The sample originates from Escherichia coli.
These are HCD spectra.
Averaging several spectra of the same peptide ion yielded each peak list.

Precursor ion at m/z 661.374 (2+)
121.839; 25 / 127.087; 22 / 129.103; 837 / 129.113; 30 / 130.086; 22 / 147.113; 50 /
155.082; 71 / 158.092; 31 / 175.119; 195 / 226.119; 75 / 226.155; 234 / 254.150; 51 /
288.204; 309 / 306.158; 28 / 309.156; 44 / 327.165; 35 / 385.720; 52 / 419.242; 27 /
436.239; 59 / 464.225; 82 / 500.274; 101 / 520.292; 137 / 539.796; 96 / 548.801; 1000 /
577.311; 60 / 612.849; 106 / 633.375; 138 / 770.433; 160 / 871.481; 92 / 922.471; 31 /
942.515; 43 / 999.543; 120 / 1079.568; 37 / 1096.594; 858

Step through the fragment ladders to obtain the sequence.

With a charge of 2+, the precursor at m/z 661.374 amounts to 1320.733 Da as a neutral molecule.

We read the y series from the C-terminus, starting from water plus a proton (19.018):
y1 175.119: +156.101 = R
y2 306.158: +131.039 = M
y3 419.242: +113.084 = L/I
y4 520.292: +101.050 = T
y5 633.375: +113.083 = L/I
y6 770.433: +137.058 = H
y7 871.481: +101.048 = T
y8 942.515: +71.034 = A
y9 999.543: +57.028 = G
y10 1096.594: +97.051 = P
Mass difference, last y ion to MH+: 225.15 = a gap that could be K + P

Together the steps give [gap 225.15]PGATHLTLMR, with each open stretch written as its mass. L stands for leucine or isoleucine, which have the same mass.

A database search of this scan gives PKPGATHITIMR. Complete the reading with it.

Gap 225.15 -> PK (225.148)
Its calculated mass is 1320.734 Da, and the precursor gives 1320.733.

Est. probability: 0.99
Annotation:
* 175.12 = y1
* 306.16 = y2
* 419.24 = y3
* 520.29 = y4
* 633.38 = y5
* 770.43 = y6
* 385.72 = y6^2+
* 871.48 = y7
* 942.52 = y8
* 999.54 = y9
* 500.27 = y9^2+
* 1096.59 = y10
* 548.80 = y10^2+
* 612.85 = y11^2+
* 226.16 = b2
* 158.09 = y1-NH3
* 1079.57 = y10-NH3
* 539.80 = y10-H2O^2+
* 127.09 = internal PG-CO
* 155.08 = internal PG
* 226.12 = internal PGA
* 327.17 = internal PGAT
* 464.23 = internal PGATH
* 577.31 = internal PGATHI
* 129.11 = Imm-R